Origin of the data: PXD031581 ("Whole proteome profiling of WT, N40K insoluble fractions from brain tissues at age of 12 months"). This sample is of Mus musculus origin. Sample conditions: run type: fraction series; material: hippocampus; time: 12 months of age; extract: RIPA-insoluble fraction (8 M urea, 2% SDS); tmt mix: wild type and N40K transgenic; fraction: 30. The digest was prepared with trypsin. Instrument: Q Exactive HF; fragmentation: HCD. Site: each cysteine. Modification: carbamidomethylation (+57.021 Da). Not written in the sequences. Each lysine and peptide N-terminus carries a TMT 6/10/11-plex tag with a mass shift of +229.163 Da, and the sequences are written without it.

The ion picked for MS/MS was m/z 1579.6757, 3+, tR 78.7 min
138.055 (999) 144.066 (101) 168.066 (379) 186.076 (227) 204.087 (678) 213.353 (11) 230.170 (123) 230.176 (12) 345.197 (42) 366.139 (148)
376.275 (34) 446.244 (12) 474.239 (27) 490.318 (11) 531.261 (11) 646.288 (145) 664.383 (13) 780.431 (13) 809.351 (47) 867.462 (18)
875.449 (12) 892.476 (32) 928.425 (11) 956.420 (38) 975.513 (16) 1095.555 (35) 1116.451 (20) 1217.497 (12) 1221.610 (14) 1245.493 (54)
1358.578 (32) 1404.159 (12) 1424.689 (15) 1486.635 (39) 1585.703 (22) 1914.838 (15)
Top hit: no confident match